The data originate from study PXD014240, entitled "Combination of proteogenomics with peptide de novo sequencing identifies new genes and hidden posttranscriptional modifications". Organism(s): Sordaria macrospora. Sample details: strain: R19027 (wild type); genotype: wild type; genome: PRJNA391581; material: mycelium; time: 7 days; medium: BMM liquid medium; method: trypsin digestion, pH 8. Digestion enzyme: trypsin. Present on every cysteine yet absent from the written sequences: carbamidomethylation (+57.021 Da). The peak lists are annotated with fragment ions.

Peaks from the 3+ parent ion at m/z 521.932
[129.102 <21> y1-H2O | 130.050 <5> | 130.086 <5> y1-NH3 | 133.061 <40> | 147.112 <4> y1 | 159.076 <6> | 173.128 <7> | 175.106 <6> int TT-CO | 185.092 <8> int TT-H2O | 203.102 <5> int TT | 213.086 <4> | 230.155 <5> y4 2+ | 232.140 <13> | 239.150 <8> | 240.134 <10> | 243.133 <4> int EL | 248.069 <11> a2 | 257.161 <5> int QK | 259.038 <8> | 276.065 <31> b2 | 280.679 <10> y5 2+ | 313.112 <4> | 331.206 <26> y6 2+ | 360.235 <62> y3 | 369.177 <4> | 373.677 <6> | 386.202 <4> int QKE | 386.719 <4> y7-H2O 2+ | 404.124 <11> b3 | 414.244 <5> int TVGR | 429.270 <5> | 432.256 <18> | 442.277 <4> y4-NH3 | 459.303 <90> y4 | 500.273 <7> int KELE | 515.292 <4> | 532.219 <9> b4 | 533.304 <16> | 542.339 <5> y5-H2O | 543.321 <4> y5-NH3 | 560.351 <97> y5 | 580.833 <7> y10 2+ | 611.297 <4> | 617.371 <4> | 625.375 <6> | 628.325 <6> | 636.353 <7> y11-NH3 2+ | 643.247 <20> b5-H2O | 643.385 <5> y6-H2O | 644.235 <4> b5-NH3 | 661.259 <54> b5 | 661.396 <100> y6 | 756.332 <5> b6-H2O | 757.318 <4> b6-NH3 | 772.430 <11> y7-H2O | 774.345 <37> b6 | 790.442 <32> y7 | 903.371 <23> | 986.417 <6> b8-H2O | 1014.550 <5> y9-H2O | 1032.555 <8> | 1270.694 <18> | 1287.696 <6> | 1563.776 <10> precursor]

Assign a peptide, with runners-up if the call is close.
DCQKELETTVGRK (99%)

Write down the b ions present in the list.
b2, b3, b4, b5 and b6.

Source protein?
Trehalose-6-phosphate phosphatase (SMACR_07606, A0A8S9A197), residues 857 to 869.